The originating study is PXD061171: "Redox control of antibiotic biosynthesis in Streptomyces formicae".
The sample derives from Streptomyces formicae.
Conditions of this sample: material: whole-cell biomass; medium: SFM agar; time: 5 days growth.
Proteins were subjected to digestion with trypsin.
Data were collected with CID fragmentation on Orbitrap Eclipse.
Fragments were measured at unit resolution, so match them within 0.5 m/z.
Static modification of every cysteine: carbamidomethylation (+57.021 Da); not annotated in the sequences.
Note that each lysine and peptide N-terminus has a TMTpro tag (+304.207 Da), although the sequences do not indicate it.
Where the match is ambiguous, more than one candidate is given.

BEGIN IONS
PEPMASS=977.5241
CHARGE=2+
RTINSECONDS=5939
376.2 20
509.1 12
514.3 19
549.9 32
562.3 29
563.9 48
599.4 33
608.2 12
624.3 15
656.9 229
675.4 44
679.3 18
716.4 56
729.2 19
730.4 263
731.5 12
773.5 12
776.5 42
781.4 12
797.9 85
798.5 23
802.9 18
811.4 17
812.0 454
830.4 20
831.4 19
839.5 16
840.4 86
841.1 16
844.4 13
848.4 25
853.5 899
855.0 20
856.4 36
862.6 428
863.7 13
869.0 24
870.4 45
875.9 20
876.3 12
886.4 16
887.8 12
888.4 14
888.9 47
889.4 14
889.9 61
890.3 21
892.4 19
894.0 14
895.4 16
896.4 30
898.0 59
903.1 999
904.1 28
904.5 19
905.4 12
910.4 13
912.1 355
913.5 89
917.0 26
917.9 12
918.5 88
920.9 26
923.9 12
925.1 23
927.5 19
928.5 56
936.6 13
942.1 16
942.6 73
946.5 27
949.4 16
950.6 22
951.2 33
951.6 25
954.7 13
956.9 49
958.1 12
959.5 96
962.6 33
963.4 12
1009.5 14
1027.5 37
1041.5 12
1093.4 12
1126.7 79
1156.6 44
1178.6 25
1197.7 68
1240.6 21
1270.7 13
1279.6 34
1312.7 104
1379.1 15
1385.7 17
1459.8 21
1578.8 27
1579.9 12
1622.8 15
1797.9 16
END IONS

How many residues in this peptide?
Number of residues: 15.

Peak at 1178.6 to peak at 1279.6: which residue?
The spacing comes out at 101.0. That corresponds to threonine (T), residue mass 101.0.

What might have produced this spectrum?
AWITHGGVADFYTVL (confident)

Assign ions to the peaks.
1178.6 [y11]; 1279.6 [y12]; 1578.8 [y14]; 562.3 [b2]; 675.4 [b3]; 776.5 [b4]; 913.5 [b5]; 1027.5 [b7]; 1126.7 [b8]; 1197.7 [b9]; 1312.7 [b10]; 656.9 [b10²⁺]; 1459.8 [b11]; 730.4 [b11²⁺]; 812.0 [b12²⁺]; 862.6 [b13²⁺]; 912.1 [b14²⁺]; 853.5 [b13-H2O²⁺]; 903.1 [b14-H2O²⁺]; 942.6 [a6]; 1579.9 [y14+i]

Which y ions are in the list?
y11, y12 and y14.

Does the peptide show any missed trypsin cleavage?
No, none.

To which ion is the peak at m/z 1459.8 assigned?
The peak at m/z 1459.8 is b11: the first 11 residues (AWITHGGVADF), charge 1+.

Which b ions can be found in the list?
b2, b3, b4, b5, b7, b8, b9, b10, b11, b12, b13 and b14.